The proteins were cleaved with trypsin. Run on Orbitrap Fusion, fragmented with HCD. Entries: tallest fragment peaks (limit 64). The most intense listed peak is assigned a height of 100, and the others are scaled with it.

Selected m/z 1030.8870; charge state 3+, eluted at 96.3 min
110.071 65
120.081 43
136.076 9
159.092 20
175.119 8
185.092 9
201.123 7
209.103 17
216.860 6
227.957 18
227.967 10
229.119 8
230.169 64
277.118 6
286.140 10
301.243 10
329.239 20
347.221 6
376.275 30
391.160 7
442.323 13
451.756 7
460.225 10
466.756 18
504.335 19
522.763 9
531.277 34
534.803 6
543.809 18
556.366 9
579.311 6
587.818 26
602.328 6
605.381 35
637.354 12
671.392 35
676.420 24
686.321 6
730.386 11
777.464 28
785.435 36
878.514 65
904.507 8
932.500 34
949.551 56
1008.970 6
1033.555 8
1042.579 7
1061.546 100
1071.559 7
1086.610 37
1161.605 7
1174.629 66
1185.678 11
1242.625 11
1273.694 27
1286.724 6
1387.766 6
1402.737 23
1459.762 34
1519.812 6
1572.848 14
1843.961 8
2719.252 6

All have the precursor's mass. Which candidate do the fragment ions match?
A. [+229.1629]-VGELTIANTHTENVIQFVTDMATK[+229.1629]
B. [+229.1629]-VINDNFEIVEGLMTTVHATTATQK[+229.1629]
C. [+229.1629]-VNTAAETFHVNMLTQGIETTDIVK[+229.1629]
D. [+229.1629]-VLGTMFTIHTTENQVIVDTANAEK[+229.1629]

Answer B: [+229.1629]-VINDNFEIVEGLMTTVHATTATQK[+229.1629]. Number of matched b and y ions: 2 for A, 25 for B, 2 for C and 4 for D.

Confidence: very high
Interpreted peaks: b7 at 1061.546, b8 at 1174.629, y6 at 878.514, Imm-H at 110.071, cleaved tag at 230.169, y7 at 949.551, Imm-F at 120.081, y8 at 1086.610, b5 at 785.435, y3 at 605.381, b4 at 671.392, b11 at 1459.762, b6 at 932.500, y1 at 376.275, y5 at 777.464, b9 at 1273.694, y4 at 676.420, b10 at 1402.737, b1 at 329.239, y2 at 504.335, y8²⁺ at 543.809, internal HA at 209.103, b12 at 1572.848, b2 at 442.323, y9 at 1185.678, a1 at 301.243, internal VEG at 286.140, b3 at 556.366, a7 at 1033.555, internal VE at 229.119, a6 at 904.507, internal NFE at 391.160, b17²⁺ at 1071.559, internal TV at 201.123, y10 at 1286.724, y8-H2O²⁺ at 534.803, y11 at 1387.766, internal FE at 277.118